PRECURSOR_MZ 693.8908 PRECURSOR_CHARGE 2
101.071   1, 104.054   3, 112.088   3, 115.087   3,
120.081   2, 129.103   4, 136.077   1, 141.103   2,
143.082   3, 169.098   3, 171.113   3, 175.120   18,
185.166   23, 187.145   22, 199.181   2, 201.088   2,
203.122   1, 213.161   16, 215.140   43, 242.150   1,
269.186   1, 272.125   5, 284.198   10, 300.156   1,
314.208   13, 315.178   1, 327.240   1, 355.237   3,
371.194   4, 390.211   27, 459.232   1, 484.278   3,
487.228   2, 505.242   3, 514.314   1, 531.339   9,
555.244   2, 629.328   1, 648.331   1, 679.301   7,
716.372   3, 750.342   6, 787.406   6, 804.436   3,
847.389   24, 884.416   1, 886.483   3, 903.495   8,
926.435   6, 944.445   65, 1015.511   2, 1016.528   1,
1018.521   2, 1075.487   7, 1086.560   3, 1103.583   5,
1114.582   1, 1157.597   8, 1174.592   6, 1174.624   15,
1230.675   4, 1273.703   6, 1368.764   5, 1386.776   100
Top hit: LVAAEVASDVTRR
Assignment confidence: 99%
Theoretical neutral mass: 1385.7627 Da | Precursor error: +3.1 ppm | Intensity explained: 45% | Source protein: Cyclohex-1-ene-1-carbonyl-CoA dehydrogenase (HMPREF9195_00088, A0AA87THK4) | Location: 331-343 | Neutral mass: 1385.767 Da | Stretches of unproven order: L1-V2, A7-D9, V10-R12
What each peak is:
mz,ion
175.120,y1
531.339,y4
804.436,y7
1103.583,y10
1174.624,y11
213.161,b2
284.198,b3
355.237,b4
484.278,b5
514.314,y4-NH3
716.372,y6-NH3
787.406,y7-NH3
886.483,y8-NH3
1086.560,y10-NH3
1157.597,y11-NH3
185.166,a2
327.240,a4
1386.776,p
242.150,internal VAA
272.125,internal AAE
300.156,internal AEV
371.194,internal VAAE
112.088,imm(R-NH3)

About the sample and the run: Experimental condition: organism: Treponema sp. T19; material: cell pellet. Proteins were digested with trypsin. MS instrument: Q Exactive.